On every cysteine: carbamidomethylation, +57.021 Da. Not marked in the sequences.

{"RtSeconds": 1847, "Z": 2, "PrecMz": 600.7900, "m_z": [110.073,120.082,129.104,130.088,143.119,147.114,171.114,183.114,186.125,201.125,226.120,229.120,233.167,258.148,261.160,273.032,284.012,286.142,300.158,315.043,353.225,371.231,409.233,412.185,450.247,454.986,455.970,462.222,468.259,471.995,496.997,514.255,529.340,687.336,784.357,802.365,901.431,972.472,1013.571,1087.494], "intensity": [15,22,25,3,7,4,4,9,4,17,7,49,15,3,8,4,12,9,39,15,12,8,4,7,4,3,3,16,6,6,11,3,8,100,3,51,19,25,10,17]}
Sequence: LDAVDPQGEEK (prob. 0.90)
Mods: none; Formula: C50H81N13O21; Calculated mass: 1199.5670 Da; Bond coverage: 7 of 10; Species: Homo sapiens; Precursor neutral mass: 1199.565 Da; Order taken from the database: P6-Q7, G8-E10
Matched peaks: {"687.336": "y6", "802.365": "y7", "229.120": "b2", "300.158": "b3", "129.104": "y1-H2O", "972.472": "y9", "901.431": "y8", "1087.494": "y10", "201.125": "a2", "462.222": "y4", "286.142": "int(DAV)", "143.119": "int(AV-CO)", "412.185": "int(PQGE)", "226.120": "int(PQ)", "147.114": "y1", "171.114": "int(AV)", "784.357": "y7-H2O", "258.148": "y2-H2O", "130.088": "y1-NH3", "514.255": "b5"}

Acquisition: The sample analysed here came from Homo sapiens. Fragmentation type: HCD.